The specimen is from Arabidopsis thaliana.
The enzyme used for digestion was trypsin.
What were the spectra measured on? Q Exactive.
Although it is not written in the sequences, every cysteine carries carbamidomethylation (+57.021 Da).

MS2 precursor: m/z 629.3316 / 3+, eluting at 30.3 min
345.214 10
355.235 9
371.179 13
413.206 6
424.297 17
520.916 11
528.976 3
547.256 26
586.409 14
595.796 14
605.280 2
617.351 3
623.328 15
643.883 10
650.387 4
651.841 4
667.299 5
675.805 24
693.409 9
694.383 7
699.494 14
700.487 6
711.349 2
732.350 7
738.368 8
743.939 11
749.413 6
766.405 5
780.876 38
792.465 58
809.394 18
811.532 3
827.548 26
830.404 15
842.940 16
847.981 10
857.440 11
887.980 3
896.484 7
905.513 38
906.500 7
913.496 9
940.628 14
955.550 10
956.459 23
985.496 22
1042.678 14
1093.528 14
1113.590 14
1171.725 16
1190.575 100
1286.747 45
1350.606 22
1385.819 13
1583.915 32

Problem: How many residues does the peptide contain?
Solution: 15 residues.

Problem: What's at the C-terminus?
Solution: R = arginine.

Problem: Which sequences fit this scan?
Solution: LIVPICPHFADYVWR
Posterior probability: 0.99

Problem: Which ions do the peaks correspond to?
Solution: 1190.575 [y9+], 780.876 [y12++], 547.256 [y8++], 675.805 [y10++], 956.459 [y7+], 1350.606 [y10+], 809.394 [y6+], 623.328 [y4+], 830.404 [y13++], 595.796 [y9++], 1093.528 [y8+], 520.916 [y12+++], 738.368 [y5+], 732.350 [y11++], 667.299 [y10-NH3++]